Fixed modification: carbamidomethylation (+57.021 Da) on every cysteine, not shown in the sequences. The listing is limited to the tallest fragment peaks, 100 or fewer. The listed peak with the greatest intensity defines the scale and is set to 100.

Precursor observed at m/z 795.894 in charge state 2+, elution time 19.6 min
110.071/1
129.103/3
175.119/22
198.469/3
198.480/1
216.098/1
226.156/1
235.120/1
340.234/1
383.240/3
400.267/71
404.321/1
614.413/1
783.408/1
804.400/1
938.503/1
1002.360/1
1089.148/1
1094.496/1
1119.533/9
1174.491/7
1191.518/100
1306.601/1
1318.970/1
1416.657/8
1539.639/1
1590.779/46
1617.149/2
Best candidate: SQQFYHREDPKR
Match confidence: 0.90
Modified residues: none; Bonds covered: 3 of 11; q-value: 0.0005; Species: Schistosoma mansoni; Neutral mass: 1589.773 Da; Order taken from the database: S1-Q2, Q3-D9, P10-K11
Ion assignments:
H immonium 110.071
y1 175.119
b2 216.098
int(PK) 226.156
y3-17 383.240
y3 400.267
y6-17 783.408
b9-17 1174.491
b9 1191.518
b11 1416.657
precursor 1590.779

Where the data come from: This one is from Schistosoma mansoni. Experimental condition: material: esophageal fragment; time: adult, 45 days after mouse infection. Digestion of the proteins employed trypsin.